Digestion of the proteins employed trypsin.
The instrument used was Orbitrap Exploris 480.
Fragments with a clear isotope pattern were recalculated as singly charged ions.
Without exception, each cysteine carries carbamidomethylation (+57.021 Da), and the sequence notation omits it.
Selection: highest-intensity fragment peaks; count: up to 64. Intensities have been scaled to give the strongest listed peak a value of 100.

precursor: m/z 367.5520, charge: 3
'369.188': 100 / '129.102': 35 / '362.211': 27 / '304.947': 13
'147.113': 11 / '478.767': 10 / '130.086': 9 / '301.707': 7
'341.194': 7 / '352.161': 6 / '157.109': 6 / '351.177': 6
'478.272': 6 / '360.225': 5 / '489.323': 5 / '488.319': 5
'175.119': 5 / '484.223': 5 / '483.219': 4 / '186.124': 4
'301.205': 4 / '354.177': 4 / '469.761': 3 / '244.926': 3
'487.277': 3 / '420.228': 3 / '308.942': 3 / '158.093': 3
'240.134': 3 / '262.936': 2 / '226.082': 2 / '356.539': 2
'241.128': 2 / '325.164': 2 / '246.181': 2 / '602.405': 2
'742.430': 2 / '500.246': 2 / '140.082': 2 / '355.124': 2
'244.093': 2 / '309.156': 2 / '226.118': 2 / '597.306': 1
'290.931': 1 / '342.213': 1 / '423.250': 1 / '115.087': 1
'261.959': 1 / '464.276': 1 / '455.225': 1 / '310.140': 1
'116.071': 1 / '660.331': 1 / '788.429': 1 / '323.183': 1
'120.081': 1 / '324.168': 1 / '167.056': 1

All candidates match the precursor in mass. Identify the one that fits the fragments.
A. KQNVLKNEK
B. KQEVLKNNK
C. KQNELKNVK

KQNELKNVK, choice C. Matches among the b and y ions: 1 for A, 1 for B and 6 for C.

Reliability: 99%
Fragment ions: {"147.113": "y1", "246.181": "y2", "360.225": "y3", "488.319": "y4", "301.205": "y5++", "500.246": "b4", "129.102": "y1-H2O", "130.086": "y1-NH3", "342.213": "y3-H2O", "240.134": "b2-NH3", "120.081": "b2-H2O++", "354.177": "b3-NH3", "483.219": "b4-NH3", "362.211": "b6-H2O++"}